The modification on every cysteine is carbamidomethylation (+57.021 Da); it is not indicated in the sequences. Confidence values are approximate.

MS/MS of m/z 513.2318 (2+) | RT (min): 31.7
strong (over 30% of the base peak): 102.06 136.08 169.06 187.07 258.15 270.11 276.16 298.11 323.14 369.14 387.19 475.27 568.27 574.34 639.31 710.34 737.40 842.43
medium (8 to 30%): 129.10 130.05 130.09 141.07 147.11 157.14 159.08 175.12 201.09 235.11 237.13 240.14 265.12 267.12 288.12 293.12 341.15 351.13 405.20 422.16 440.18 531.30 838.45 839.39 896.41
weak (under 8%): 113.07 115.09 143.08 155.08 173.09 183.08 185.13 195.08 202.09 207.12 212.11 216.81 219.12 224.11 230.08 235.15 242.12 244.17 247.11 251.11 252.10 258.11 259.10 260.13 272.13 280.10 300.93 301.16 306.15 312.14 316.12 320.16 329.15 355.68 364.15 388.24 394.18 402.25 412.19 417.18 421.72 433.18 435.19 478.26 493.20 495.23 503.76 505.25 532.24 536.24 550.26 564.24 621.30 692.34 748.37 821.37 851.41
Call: EGEAAYEEK, probability 0.99
Calculated mass: 1024.4349 Da | Mass error: +13.8 ppm | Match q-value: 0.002 | Protein match: Elongation factor Tu (tuf, A0AAW9K5J9) | Residues: 180-188 | Taxon: Carnobacterium maltaromaticum | Measured neutral mass: 1024.449 Da | Specificity: one end was not made by the enzyme | Residues the ladder does not order: none
Peak annotations: 102.06 = a(1) | 115.09 = int. AA-CO | 129.10 = y(1)-H2O | 130.09 = y(1)-NH3 | 136.08 = immonium Y | 143.08 = int. AA | 147.11 = y(1) | 159.08 = a(2) | 169.06 = b(2)-H2O | 173.09 = int. EA-CO | 183.08 = int. EA-H2O | 187.07 = b(2) | 201.09 = int. EA | 207.12 = int. AY-CO | 235.11 = int. AY | 258.11 = int. GEA | 258.15 = y(2)-H2O | 259.10 = int. EE | 265.12 = int. YE-CO | 272.13 = int. EAA | 276.16 = y(2) | 288.12 = a(3) | 293.12 = int. YE | 298.11 = b(3)-H2O | 306.15 = int. AAY | 316.12 = b(3) | 320.16 = y(5)^2+ | 329.15 = int. GEAA | 355.68 = y(6)^2+ | 364.15 = int. AYE | 369.14 = b(4)-H2O | 387.19 = y(3)-H2O | 405.20 = y(3) | 422.16 = int. YEE | 435.19 = int. EAAY | 440.18 = b(5)-H2O | 493.20 = int. AYEE | 550.26 = y(4)-H2O | 568.27 = y(4) | 621.30 = y(5)-H2O | 639.31 = y(5) | 692.34 = y(6)-H2O | 710.34 = y(6) | 821.37 = y(7)-H2O | 839.39 = y(7) | 896.41 = y(8)

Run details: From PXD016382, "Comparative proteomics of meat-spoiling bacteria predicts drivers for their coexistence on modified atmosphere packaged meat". Sample details: material: bacterial cells; medium: meat simulation medium; time: exponential growth phase. The proteins had been digested by trypsin. Mass spectrometer Q Exactive HF-X, fragmentation HCD.